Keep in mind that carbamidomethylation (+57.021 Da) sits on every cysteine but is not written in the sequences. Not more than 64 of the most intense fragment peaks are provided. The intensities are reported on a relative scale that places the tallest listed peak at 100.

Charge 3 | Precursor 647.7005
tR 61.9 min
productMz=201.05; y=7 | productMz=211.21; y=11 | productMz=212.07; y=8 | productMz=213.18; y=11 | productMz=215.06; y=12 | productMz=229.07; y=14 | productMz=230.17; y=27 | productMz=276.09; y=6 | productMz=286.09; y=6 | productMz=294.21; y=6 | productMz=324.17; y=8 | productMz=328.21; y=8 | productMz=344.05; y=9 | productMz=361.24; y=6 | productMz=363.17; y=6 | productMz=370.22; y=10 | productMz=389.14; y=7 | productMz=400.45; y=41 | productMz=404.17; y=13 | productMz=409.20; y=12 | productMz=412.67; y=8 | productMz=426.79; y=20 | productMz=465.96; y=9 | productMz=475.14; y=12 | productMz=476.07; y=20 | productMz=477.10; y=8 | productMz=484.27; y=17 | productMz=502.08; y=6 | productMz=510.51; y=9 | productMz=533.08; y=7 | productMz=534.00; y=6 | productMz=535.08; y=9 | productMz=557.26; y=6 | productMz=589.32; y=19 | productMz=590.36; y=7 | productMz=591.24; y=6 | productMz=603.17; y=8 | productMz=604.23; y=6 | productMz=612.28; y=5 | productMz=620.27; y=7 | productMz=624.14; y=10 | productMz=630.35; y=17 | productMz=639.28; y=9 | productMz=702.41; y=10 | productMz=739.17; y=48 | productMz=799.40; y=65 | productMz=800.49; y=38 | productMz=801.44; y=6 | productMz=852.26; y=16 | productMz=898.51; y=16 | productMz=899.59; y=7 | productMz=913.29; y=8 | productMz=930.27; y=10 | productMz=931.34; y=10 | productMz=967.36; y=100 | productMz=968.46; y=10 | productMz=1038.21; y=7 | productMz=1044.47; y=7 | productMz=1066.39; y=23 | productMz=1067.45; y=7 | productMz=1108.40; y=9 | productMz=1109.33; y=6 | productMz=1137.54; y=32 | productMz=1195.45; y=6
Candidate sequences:
  IVDLCTGNGIVPLLLSTR [0.99]
Mods: only the fixed ones; Elemental formula: C85H149N23O26S; Calculated mass: 1940.0765 Da; Matched intensity: 32%; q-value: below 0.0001; Neutral mass: 1940.080 Da
Peak identities:
productMz=201.05; y=7; ann=unassigned | productMz=211.21; y=11; ann=unassigned | productMz=212.07; y=8; ann=unassigned | productMz=213.18; y=11; ann=b2 | productMz=215.06; y=12; ann=unassigned | productMz=229.07; y=14; ann=unassigned | productMz=230.17; y=27; ann=unassigned | productMz=276.09; y=6; ann=y2 | productMz=286.09; y=6; ann=unassigned | productMz=294.21; y=6; ann=unassigned | productMz=324.17; y=8; ann=unassigned | productMz=328.21; y=8; ann=b3 | productMz=344.05; y=9; ann=unassigned | productMz=361.24; y=6; ann=unassigned | productMz=363.17; y=6; ann=y3 | productMz=370.22; y=10; ann=unassigned | productMz=389.14; y=7; ann=unassigned | productMz=400.45; y=41; ann=y7²⁺ | productMz=404.17; y=13; ann=unassigned | productMz=409.20; y=12; ann=unassigned | productMz=412.67; y=8; ann=unassigned | productMz=426.79; y=20; ann=unassigned | productMz=465.96; y=9; ann=b9²⁺ | productMz=475.14; y=12; ann=unassigned | productMz=476.07; y=20; ann=y4 | productMz=477.10; y=8; ann=y4 isotope | productMz=484.27; y=17; ann=unassigned | productMz=502.08; y=6; ann=unassigned | productMz=510.51; y=9; ann=unassigned | productMz=533.08; y=7; ann=unassigned | productMz=534.00; y=6; ann=unassigned | productMz=535.08; y=9; ann=y10²⁺ | productMz=557.26; y=6; ann=unassigned | productMz=589.32; y=19; ann=y5 | productMz=590.36; y=7; ann=y5 isotope | productMz=591.24; y=6; ann=unassigned | productMz=603.17; y=8; ann=unassigned | productMz=604.23; y=6; ann=unassigned | productMz=612.28; y=5; ann=unassigned | productMz=620.27; y=7; ann=unassigned | productMz=624.14; y=10; ann=unassigned | productMz=630.35; y=17; ann=unassigned | productMz=639.28; y=9; ann=unassigned | productMz=702.41; y=10; ann=y6 | productMz=739.17; y=48; ann=unassigned | productMz=799.40; y=65; ann=y7 | productMz=800.49; y=38; ann=y7 isotope | productMz=801.44; y=6; ann=unassigned | productMz=852.26; y=16; ann=unassigned | productMz=898.51; y=16; ann=y8 | productMz=899.59; y=7; ann=y8 isotope | productMz=913.29; y=8; ann=unassigned | productMz=930.27; y=10; ann=b9 | productMz=931.34; y=10; ann=unassigned | productMz=967.36; y=100; ann=unassigned | productMz=968.46; y=10; ann=unassigned | productMz=1038.21; y=7; ann=unassigned | productMz=1044.47; y=7; ann=unassigned | productMz=1066.39; y=23; ann=unassigned | productMz=1067.45; y=7; ann=unassigned | productMz=1108.40; y=9; ann=unassigned | productMz=1109.33; y=6; ann=unassigned | productMz=1137.54; y=32; ann=unassigned | productMz=1195.45; y=6; ann=unassigned

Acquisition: The sample analysed here came from Bacillus subtilis subsp. subtilis NCIB 3610 = ATCC 6051 = DSM 10. Sample details: strain: NCIB 3610; material: pellicle biofilm cells; time: 32 h. Enzyme: trypsin. Fragmentation used: HCD. Fragment m/z values are accurate only to about 0.5.